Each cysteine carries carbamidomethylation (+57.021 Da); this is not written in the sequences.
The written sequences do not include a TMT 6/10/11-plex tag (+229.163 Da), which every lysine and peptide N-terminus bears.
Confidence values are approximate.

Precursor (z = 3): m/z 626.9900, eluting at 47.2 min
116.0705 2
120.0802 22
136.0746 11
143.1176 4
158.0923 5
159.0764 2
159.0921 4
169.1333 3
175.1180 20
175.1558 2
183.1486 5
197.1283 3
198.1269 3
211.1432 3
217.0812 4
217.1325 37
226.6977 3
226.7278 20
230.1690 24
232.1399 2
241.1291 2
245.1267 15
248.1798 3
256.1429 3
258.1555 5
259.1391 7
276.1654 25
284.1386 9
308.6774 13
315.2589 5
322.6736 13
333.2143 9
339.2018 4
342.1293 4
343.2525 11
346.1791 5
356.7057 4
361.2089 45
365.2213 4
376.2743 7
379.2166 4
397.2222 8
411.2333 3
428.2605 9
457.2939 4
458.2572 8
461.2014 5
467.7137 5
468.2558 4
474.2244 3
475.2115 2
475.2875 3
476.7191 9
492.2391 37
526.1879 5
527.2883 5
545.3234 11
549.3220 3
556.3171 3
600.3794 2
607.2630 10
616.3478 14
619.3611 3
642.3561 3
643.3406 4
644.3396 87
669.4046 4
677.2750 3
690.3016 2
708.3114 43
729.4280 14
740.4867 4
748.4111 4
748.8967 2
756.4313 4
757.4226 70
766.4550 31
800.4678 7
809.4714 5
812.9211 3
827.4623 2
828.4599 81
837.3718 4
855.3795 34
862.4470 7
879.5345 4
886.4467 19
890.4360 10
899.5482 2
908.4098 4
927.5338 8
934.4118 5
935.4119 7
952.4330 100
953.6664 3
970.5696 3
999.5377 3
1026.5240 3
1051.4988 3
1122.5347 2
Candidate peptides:
1. MPWLAVPFTDSETR (confidence 0.99)
PTMs: only the fixed ones
Monoisotopic mass: 1877.9549 Da
Precursor error: -3.6 ppm
Share of listed intensity explained: 72%
Observed mass: 1877.948 Da
Stretches of unproven order: S11-E12
Explained peaks:
120.0802: immonium F
158.0923: y1-NH3
159.0921: immonium W
169.1333: internal VP-CO
175.1180: y1
197.1283: internal VP
217.0812: internal TD
217.1325: internal PF-CO
230.1690: tag ion
245.1267: internal PF
256.1429: internal PW-CO
258.1555: y2-H2O
259.1391: y2-NH3
276.1654: y2
284.1386: internal PW
333.2143: a1
346.1791: internal PFT
361.2089: b1
397.2222: internal PWL
458.2572: b2
461.2014: internal PFTD
467.7137: y8-H2O^2
468.2558: internal PWLA
474.2244: y4-H2O
475.2115: y4-NH3
476.7191: y8^2
492.2391: y4
607.2630: y5
616.3478: a3
644.3396: b3
677.2750: internal PFTDSE
690.3016: y6-H2O
708.3114: y6
729.4280: a4
757.4226: b4
800.4678: a5
828.4599: b5
837.3718: y7-H2O
855.3795: y7
927.5338: b6
935.4119: y8-NH3
952.4330: y8
1051.4988: y9
1122.5347: y10

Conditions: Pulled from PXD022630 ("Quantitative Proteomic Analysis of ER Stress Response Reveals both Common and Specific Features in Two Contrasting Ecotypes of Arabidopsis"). Material from Arabidopsis thaliana was analysed. Conditions of this sample: material: whole seedlings. Cleavage enzyme: trypsin. Spectra from Q Exactive, fragmentation method HCD.